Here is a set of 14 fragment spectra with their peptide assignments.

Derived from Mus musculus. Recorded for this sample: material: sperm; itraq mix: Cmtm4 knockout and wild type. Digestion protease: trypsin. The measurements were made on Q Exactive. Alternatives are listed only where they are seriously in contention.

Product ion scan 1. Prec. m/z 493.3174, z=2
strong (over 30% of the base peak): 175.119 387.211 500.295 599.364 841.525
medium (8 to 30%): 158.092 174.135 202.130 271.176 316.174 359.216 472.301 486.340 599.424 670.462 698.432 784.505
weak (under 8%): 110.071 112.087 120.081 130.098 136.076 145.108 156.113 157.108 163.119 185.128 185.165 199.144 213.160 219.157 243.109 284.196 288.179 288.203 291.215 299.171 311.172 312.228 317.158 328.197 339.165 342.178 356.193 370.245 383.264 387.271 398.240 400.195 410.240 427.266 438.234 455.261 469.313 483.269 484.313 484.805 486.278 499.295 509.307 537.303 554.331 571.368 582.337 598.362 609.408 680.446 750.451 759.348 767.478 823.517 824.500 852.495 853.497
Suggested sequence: [iTRAQ4plex]-GNALVVLR
Probability: 99%
PTMs: an iTRAQ 4-plex tag on the N-terminus; Formula: C41[13C]3H80N13[15N]O11; Precursor mass error: +0.0 ppm; Protein match: Radial spoke head protein 9 homolog (Rsph9, Q9D9V4)
Ion assignments: immonium R-NH3 112.087; whole tag 145.108; y1-H2O 157.108; y1-NH3 158.092; a1 174.135; y1 175.119; int(AL) 185.128; int(LV-CO) 185.165; int(VV) 199.144; b1 202.130; int(LV) 213.160; y2-NH3 271.176; int(ALV) 284.196; a2 288.179; y2 288.203; int(NAL) 299.171; int(LVV) 312.228; b2 316.174; a3 359.216; y3-NH3 370.245; int(ALVV) 383.264; b3 387.211; y3 387.271; int(NALV) 398.240; y4-NH3 469.313; a4 472.301; b4-NH3 483.269; precursor-H2O 2+ 484.313; precursor-NH3 2+ 484.805; y4 486.340; b4 500.295; a5 571.368; b5-NH3 582.337; b5 599.364; y5 599.424; y6 670.462; b6 698.432; y7-NH3 767.478; y7 784.505

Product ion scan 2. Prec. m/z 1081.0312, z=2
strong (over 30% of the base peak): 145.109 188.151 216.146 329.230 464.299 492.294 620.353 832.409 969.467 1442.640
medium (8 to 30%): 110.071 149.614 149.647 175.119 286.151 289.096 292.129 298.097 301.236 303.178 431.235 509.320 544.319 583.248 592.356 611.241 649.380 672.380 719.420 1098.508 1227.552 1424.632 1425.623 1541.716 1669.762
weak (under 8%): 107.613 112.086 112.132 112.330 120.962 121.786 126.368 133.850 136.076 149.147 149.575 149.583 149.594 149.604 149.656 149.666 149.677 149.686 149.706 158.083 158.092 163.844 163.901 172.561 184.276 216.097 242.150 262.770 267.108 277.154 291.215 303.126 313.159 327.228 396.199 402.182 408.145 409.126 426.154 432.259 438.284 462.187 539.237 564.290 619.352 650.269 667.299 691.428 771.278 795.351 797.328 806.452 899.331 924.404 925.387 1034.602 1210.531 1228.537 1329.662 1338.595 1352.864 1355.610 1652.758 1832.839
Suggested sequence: [iTRAQ4plex]-ALYQVSQEEHC[Carbamidomethyl]QLQQR
Probability: 99%
PTMs: an iTRAQ 4-plex tag on the N-terminus and carbamidomethylation on C11; Formula: C88[13C]3H145N28[15N]O30S; Precursor mass error: -1.2 ppm; Protein match: Coiled-coil domain-containing protein 136 (Ccdc136, Q3TVA9)
Ion assignments: immonium H 110.071; immonium R-NH3 112.086; immonium Y 136.076; whole tag 145.109; y1-NH3 158.092; y1 175.119; a1 188.151; int(SQ) 216.097; b1 216.146; int(QL) 242.150; int(EH) 267.108; int(LY) 277.154; y2-NH3 286.151; int(C[Carbamidomethyl]Q) 289.096; int(YQ) 292.129; int(HC[Carbamidomethyl]) 298.097; a2 301.236; y2 303.178; b2 329.230; int(C[Carbamidomethyl]QL) 402.182; int(HC[Carbamidomethyl]Q) 426.154; y3 431.235; a3 464.299; b3 492.294; int(HC[Carbamidomethyl]QL) 539.237; y4 544.319; a4 592.356; b4 620.353; y5 672.380; a5 691.428; b5 719.420; b6 806.452; y6 832.409; y7 969.467; y8 1098.508; y9-NH3 1210.531; y9 1227.552; b10 1329.662; y10-NH3 1338.595; y10 1355.610; y11-H2O 1424.632; y11-NH3 1425.623; y11 1442.640; y12 1541.716; y13-NH3 1652.758; y13 1669.762; y14 1832.839

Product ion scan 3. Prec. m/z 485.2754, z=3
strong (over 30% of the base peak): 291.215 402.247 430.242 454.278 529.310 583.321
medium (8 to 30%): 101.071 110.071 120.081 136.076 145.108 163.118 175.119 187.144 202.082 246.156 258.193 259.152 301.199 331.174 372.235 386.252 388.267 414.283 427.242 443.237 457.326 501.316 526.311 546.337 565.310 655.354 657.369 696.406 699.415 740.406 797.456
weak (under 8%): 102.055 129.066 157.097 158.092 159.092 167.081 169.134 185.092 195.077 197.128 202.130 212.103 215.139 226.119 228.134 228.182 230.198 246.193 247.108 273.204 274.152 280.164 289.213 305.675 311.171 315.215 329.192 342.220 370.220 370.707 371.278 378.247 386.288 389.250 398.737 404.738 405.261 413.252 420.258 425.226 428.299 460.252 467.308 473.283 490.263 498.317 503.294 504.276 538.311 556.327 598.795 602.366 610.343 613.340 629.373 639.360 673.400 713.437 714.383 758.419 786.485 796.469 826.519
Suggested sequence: [iTRAQ4plex]-EGVVQTLEYK[iTRAQ4plex]
Probability: 99%
PTMs: an iTRAQ 4-plex tag on the N-terminus and an iTRAQ 4-plex tag on K10; Formula: C60[13C]6H108N14[15N]2O20; Precursor mass error: -1.7 ppm; Protein match: Leucine rich repeat containing 37 (Lrrc37, A2A9H6)
Ion assignments: immonium Q 101.071; immonium E 102.055; immonium Y 136.076; whole tag 145.108; int(GV) 157.097; int(TL-CO) 187.144; int(TL-H2O) 197.128; int(TL) 215.139; int(VQ) 228.134; a1 246.156; y1-H2O 273.204; b1 274.152; y1 291.215; b2 331.174; a3 402.247; b3 430.242; y2 454.278; a4 501.316; y7-NH3 2+ 504.276; b4 529.310; y3-H2O 565.310; y3 583.321; a5 629.373; b5-H2O 639.360; b5 657.369; y4 696.406; b6-H2O 740.406; b6 758.419; y5 797.456

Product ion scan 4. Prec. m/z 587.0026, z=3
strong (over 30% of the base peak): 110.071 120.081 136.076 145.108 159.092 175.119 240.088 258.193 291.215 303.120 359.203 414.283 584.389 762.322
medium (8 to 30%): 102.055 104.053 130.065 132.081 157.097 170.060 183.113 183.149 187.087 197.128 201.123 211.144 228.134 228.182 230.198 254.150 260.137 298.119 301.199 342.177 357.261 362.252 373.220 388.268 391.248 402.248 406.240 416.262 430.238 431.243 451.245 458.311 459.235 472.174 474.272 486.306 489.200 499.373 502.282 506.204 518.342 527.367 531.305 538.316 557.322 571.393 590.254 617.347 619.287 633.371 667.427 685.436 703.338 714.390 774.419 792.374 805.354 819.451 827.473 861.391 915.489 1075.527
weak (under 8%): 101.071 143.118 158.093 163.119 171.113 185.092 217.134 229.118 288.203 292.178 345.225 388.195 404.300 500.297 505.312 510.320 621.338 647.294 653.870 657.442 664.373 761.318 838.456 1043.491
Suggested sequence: [iTRAQ4plex]-QGGLVDLLWDGGLK[iTRAQ4plex]
Probability: 90%
PTMs: an iTRAQ 4-plex tag on the N-terminus and an iTRAQ 4-plex tag on K14; Formula: C75[13C]6H131N19[15N]2O22; Precursor mass error: -3.4 ppm; Protein match: Glycerol-3-phosphate acyltransferase 4 (Gpat4, Q8K2C8)
Ion assignments: immonium Q 101.071; whole tag 145.108; immonium W 159.092; y1 291.215; y2 404.300; b4 500.297; y4 518.342; y5 633.371; b6 714.390; y6 819.451; b7 827.473

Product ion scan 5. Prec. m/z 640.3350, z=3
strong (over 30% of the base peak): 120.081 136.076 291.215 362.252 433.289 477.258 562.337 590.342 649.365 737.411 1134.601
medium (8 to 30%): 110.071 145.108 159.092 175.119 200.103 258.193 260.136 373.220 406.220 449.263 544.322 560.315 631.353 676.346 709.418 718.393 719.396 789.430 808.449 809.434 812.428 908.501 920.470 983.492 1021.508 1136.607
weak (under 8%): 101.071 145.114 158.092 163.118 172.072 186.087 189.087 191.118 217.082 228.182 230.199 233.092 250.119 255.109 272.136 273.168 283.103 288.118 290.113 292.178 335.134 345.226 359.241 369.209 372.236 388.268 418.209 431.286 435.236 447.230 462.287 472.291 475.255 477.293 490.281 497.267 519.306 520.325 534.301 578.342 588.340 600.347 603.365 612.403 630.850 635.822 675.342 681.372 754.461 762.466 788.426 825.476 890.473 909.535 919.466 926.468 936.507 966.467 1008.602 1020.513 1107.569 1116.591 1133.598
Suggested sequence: [iTRAQ4plex]-FNALFAQGNYSEAAK[iTRAQ4plex]
Probability: 99%
PTMs: an iTRAQ 4-plex tag on the N-terminus and an iTRAQ 4-plex tag on K15; Formula: C82[13C]6H131N21[15N]2O25; Precursor mass error: +0.2 ppm
Ion assignments: immonium Q 101.071; immonium F 120.081; immonium Y 136.076; whole tag 145.108; int(NA-CO) 158.092; int(GN) 172.072; int(NA) 186.087; int(SE-CO) 189.087; int(AQ) 200.103; int(SE) 217.082; int(SEA) 288.118; y1 291.215; b1 292.178; int(GNY) 335.134; y2-NH3 345.226; y2 362.252; b2 406.220; y3 433.289; a3 449.263; b3 477.258; y4-H2O 544.322; y4 562.337; b4 590.342; y5-H2O 631.353; y5 649.365; a5 709.418; b5-H2O 719.396; b5 737.411; b6 808.449; y6 812.428; y7 926.468; b7 936.507; y8-NH3 966.467; y8 983.492; b9 1107.569

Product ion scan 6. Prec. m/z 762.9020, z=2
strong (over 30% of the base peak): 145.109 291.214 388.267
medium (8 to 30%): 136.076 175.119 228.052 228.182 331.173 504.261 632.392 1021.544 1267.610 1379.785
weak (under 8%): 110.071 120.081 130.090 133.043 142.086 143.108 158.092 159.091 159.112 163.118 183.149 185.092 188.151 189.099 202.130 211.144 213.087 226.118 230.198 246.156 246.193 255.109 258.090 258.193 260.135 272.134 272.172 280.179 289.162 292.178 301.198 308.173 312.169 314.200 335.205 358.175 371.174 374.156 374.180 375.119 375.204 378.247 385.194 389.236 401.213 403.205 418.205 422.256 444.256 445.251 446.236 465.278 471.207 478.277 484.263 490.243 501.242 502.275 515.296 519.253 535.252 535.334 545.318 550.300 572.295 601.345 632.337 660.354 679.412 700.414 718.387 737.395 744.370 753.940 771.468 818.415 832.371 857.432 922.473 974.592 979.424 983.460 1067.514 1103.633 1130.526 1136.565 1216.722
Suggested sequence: [iTRAQ4plex]-IMDVGQSYVVNR
Probability: 99%
PTMs: an iTRAQ 4-plex tag on the N-terminus; Formula: C63[13C]3H109N18[15N]O20S; Precursor mass error: +0.4 ppm; Protein match: 6-phosphofructo-2-kinase/fructose-2,6-bisphosphatase 4 (Pfkfb4, Q6DTY7)
Ion assignments: immonium Y 136.076; whole tag 145.109; y1-NH3 158.092; y1 175.119; a1 230.198; b1 258.193; y2-NH3 272.134; y2 289.162; b2 389.236; y9-H2O 2+ 502.275; b3 504.261; b5 660.354; y6 737.395; b7-H2O 857.432; y8 922.473; y9 1021.544; y10 1136.565; y11 1267.610

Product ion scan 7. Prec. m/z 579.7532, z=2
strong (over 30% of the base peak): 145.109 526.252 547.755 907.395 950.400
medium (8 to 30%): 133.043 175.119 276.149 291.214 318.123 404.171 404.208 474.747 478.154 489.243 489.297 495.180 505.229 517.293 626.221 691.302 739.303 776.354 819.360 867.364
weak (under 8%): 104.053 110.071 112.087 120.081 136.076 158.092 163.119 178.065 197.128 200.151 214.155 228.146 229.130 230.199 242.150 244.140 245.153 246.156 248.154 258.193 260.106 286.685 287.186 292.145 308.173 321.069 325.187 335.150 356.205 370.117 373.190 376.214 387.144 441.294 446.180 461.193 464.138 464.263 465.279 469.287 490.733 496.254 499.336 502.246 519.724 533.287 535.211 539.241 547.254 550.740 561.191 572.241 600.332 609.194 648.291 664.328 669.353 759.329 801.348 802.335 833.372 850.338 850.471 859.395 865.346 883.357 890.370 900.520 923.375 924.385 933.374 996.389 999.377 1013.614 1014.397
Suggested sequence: [iTRAQ4plex]-M[Oxidation]QIMC[Carbamidomethyl]C[Carbamidomethyl]R
Probability: 98%
PTMs: an iTRAQ 4-plex tag on the N-terminus, oxidation on M1, carbamidomethylation on C5 and carbamidomethylation on C6; Formula: C41[13C]3H79N14[15N]O13S4; Precursor mass error: -1.5 ppm; Protein match: Acrosomal protein SP-10 (Acrv1, P50289)
Ion assignments: immonium M 104.053; immonium R-NH3 112.087; immonium C(cam) 133.043; whole tag 145.109; y1-NH3 158.092; y1 175.119; b1 292.145; y2-NH3 318.123; y2 335.150; b2-CH4SO 356.205; b3-CH4SO 469.287; y3-NH3 478.154; y3 495.180; b3 533.287; precursor-CH4SO 2+ 547.755; b4-CH4SO 600.332; y4-NH3 609.194; y4 626.221; b4 664.328; y5 739.303; y6-NH3 850.338; y6 867.364

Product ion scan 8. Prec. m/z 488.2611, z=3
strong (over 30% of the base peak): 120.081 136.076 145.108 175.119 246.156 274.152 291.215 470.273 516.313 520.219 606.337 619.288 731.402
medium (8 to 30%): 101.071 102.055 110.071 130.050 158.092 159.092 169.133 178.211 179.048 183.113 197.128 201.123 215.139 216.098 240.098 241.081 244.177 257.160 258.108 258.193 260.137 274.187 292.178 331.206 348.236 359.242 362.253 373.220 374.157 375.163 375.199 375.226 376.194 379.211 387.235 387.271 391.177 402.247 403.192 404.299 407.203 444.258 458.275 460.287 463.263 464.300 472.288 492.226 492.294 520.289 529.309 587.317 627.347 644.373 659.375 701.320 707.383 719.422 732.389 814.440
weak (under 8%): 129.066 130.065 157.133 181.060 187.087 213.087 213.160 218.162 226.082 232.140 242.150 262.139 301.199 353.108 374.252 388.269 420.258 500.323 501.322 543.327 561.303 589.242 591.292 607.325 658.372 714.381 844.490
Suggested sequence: [iTRAQ4plex]-DMEVLSQEIVR
Probability: 99%
PTMs: an iTRAQ 4-plex tag on the N-terminus; Formula: C59[13C]3H107N16[15N]O21S; Precursor mass error: -0.3 ppm; Protein match: GRIP1-associated protein 1 (Gripap1, Q8VD04)
Ion assignments: immonium Q 101.071; immonium E 102.055; whole tag 145.108; y1-NH3 158.092; y1 175.119; a1 232.140; y2-NH3 257.160; b1 260.137; y2 274.187; y3 387.271; b2 391.177; a3 492.226; y4 516.313; b3 520.219; a4 591.292; b4 619.288; y5-NH3 627.347; y5 644.373; y6-NH3 714.381; y6 731.402; y7 844.490

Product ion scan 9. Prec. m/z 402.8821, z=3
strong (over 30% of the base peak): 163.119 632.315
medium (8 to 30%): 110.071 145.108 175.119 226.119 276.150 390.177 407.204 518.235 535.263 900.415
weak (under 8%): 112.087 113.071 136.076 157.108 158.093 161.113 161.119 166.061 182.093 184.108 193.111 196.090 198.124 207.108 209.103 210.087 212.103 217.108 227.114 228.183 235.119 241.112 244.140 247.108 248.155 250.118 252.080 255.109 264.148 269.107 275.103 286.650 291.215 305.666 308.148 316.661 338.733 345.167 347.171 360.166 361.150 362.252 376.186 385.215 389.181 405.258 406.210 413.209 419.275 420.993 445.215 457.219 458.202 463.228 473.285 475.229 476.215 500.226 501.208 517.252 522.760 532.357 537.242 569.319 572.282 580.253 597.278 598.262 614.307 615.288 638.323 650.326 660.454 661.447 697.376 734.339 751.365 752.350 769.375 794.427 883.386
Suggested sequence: [iTRAQ4plex]-HMPQFMK[iTRAQ4plex]
Probability: 90%
PTMs: an iTRAQ 4-plex tag on the N-terminus and an iTRAQ 4-plex tag on K7; Formula: C49[13C]6H87N13[15N]2O11S2; Precursor mass error: -4.0 ppm; Protein match: Oligoribonuclease, mitochondrial (Rexo2, Q9D8S4)
Ion assignments: immonium H 110.071; whole tag 145.108; b2 2+ 207.108; y1 291.215; a2 385.215; b2 413.209; y3 569.319; b4 638.323; y4 697.376; y5 794.427

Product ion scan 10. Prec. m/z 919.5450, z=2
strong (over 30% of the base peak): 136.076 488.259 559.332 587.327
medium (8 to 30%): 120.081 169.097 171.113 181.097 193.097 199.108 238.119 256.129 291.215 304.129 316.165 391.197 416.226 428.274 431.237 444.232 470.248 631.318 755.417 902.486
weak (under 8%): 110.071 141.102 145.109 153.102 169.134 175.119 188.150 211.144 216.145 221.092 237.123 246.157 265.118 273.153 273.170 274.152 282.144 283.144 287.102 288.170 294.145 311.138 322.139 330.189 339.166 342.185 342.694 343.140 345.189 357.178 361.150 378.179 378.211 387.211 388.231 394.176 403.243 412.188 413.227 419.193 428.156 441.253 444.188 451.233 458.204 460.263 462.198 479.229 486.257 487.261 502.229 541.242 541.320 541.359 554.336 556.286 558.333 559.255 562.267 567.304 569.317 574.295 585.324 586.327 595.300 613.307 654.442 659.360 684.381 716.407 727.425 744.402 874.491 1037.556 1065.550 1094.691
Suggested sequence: [iTRAQ4plex]-EAAASGLPLMVIIHK[iTRAQ4plex]
Probability: 90%
PTMs: an iTRAQ 4-plex tag on the N-terminus and an iTRAQ 4-plex tag on K15; Formula: C78[13C]6H144N20[15N]2O21S; Precursor mass error: +0.8 ppm; Protein match: Thioredoxin domain-containing protein 12 (Txndc12, Q9CQU0)
Ion assignments: immonium H 110.071; whole tag 145.109; a1 246.157; b1 274.152; y1 291.215; b2 345.189; a3 388.231; b3 416.226; y2 428.274; b4 487.261; y3 541.359; b5-H2O 556.286; b5 574.295; b6-H2O 613.307; b6 631.318; y4 654.442; a7 716.407; b7 744.402; y8 1094.691

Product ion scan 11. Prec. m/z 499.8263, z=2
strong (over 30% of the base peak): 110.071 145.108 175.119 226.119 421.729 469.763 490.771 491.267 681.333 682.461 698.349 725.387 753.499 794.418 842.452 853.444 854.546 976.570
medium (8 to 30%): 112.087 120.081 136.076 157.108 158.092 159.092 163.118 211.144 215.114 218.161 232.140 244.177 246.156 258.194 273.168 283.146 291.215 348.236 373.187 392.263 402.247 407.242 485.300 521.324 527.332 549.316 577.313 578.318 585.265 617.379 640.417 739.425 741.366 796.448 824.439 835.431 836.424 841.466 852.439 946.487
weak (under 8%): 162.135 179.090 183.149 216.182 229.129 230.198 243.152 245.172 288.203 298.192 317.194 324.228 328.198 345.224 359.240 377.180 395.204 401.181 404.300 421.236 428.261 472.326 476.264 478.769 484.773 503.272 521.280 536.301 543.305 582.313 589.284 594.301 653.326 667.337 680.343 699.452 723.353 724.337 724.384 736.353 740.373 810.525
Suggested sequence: [iTRAQ4plex]-TAPLILAR
Probability: 90%
PTMs: an iTRAQ 4-plex tag on the N-terminus; Formula: C43[13C]3H83N12[15N]O11; Precursor mass error: -2.6 ppm; Protein match: E3 ubiquitin-protein ligase UBR4 (Ubr4, A2AN08)
Ion assignments: immonium R-NH3 112.087; whole tag 145.108; y1-H2O 157.108; y1-NH3 158.092; y1 175.119; a1 218.161; y2-NH3 229.129; b1 246.156; b2 317.194; y3 359.240; y4 472.326; b4 527.332; b5 640.417; y6 682.461; b6 753.499

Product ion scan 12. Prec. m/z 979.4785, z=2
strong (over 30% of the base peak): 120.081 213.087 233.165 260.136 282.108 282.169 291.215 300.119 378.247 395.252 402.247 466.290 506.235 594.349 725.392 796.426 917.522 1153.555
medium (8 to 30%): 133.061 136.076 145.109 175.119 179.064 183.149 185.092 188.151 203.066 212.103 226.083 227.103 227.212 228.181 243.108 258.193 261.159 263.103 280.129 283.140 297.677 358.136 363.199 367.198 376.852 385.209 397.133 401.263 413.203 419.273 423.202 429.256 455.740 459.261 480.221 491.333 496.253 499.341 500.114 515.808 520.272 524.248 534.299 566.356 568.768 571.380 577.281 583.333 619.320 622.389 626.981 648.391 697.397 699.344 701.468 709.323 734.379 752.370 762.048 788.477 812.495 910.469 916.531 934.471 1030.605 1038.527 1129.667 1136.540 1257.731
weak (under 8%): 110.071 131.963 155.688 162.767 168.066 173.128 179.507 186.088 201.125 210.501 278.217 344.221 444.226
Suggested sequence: [iTRAQ4plex]-HIAQMANQDPDSILFN
Probability: 99%
PTMs: an iTRAQ 4-plex tag on the N-terminus; Formula: C82[13C]3H132N23[15N]O27S; Precursor mass error: -3.1 ppm; Protein match: H(+)/Cl(-) exchange transporter 5 (Clcn5, Q9WVD4)
Ion assignments: immonium H 110.071; immonium F 120.081; y1 133.061; whole tag 145.109; y2-NH3 263.103; y2 280.129; int(PDS-H2O) 282.108; b1 282.169; int(PDS) 300.119; int(NQD) 358.136; b2 395.252; int(PDSI) 413.203; int(IAQM) 444.226; b3 466.290; a4 566.356; b9-NH3 2+ 568.768; b9 2+ 577.281; b4 594.349; a5 697.397; b5 725.392; b6 796.426; b7 910.469; b8 1038.527; b9 1153.555

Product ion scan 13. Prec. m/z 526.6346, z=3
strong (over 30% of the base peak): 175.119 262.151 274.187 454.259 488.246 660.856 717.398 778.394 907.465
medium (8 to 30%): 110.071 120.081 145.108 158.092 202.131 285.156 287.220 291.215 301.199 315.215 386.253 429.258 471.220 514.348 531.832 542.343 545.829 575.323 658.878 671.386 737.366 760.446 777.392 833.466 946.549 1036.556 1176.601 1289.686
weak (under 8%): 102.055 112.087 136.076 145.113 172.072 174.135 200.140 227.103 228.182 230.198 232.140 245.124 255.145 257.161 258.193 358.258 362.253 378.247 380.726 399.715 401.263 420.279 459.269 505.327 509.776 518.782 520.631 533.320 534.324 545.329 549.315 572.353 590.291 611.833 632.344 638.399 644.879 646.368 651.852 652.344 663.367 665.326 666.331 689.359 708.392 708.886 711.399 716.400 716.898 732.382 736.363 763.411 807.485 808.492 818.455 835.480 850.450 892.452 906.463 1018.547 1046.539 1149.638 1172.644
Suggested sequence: [iTRAQ4plex]-LGNIEFK[iTRAQ4plex]PESR
Probability: 99%
PTMs: an iTRAQ 4-plex tag on the N-terminus and an iTRAQ 4-plex tag on K7; Formula: C65[13C]6H116N18[15N]2O20; Precursor mass error: +0.2 ppm; Protein match: Unconventional myosin-Ib (Myo1b, P46735)
Ion assignments: immonium E 102.055; immonium R-NH3 112.087; immonium F 120.081; whole tag 145.108; y1-NH3 158.092; int(GN) 172.072; y1 175.119; int(PE) 227.103; a1 230.198; y2-NH3 245.124; b1 258.193; y2 262.151; int(GNI) 285.156; a2 287.220; b2 315.215; y5 2+ 380.726; a3 401.263; b3 429.258; y6 2+ 454.259; y4-NH3 471.220; y4 488.246; y7-H2O 2+ 509.776; a4 514.348; y7 2+ 518.782; precursor-H2O 3+ 520.631; b4 542.343; b7 2+ 545.829; int(EFK[iTRAQ4plex]) 549.315; y8 2+ 575.323; y9 2+ 632.344; int(EFK[iTRAQ4plex]P) 646.368; y10-H2O 2+ 651.852; y10-NH3 2+ 652.344; b9 2+ 658.878; y10 2+ 660.856; b5 671.386; y5 760.446; b6 818.455; y7-H2O 1018.547; y7 1036.556; y8 1149.638

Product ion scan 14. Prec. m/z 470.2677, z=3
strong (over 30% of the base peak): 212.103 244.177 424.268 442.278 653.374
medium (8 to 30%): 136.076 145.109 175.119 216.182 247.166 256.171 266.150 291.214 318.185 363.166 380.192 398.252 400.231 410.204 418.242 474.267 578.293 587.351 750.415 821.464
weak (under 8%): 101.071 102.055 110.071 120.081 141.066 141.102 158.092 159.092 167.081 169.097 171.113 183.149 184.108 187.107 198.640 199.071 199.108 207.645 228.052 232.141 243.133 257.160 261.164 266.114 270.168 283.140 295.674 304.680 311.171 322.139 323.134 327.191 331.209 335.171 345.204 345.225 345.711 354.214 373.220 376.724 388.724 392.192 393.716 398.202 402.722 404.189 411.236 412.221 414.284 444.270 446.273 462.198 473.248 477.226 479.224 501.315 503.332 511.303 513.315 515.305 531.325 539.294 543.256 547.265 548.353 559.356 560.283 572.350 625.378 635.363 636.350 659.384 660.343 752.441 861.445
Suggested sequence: [iTRAQ4plex]-SVSIQYLEAVR
Probability: 99%
PTMs: an iTRAQ 4-plex tag on the N-terminus; Formula: C60[13C]3H105N16[15N]O19; Precursor mass error: -2.2 ppm; Protein match: Aminoacylase-1 (Acy1, Q99JW2)
Ion assignments: immonium Q 101.071; immonium E 102.055; immonium Y 136.076; whole tag 145.109; y1-NH3 158.092; y1 175.119; b1 232.141; y2-NH3 257.160; b2 331.209; y3 345.225; b3-H2O 400.231; b3 418.242; y4 474.267; a4 503.332; b4-H2O 513.315; b4 531.325; y5 587.351; b5 659.384; y6 750.415; y7-NH3 861.445